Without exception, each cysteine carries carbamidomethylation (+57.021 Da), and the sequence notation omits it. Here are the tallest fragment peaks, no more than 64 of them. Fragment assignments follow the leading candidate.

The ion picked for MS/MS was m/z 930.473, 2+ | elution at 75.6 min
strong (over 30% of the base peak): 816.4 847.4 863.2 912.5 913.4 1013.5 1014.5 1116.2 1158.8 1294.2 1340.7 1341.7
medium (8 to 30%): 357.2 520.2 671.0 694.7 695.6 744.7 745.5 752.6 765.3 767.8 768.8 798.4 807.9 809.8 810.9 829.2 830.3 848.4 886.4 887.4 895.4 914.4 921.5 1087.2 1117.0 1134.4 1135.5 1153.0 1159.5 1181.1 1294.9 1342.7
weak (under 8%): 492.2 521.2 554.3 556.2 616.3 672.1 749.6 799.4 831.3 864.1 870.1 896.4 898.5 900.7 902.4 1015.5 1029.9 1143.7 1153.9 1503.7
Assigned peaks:
  616.3 y6
  1013.5 y10
  1340.7 y13 +PTE
  671.0 y13 2+
  1503.7 y14 +Y
  752.6 y14 2+
  816.4 y15 2+ +Q
  357.2 b3 +LDQ
  520.2 b4 +Y
  847.4 b7 +PTE
  898.5 y9-H2O
  829.2 b7-H2O
  492.2 a4
  921.5 precursor-H2O 2+
  521.2 b4 iso1
  848.4 b7 iso1
  1014.5 y10 iso1
  1341.7 y13 iso1
Top candidate: LDQYPTEPQGDSVAIVK
Confidence: 0.90
Competing matches: nothing close
Modifications: none
Calculated monoisotopic mass: 1858.9313 Da
Share of listed intensity explained: 39%
Cleavages seen: 5 of 16
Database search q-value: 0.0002

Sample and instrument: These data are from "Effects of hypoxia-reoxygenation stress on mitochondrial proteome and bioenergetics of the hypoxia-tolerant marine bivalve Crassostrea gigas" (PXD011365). Sample source (organism): Magallana gigas. The sample: material: gill mitochondria; extract: phosphoprotein-enriched mitochondrial proteins. The digest was prepared with trypsin. Precursor fragmentation: CID. Low-resolution MS/MS; allow 0.5 m/z on fragment masses.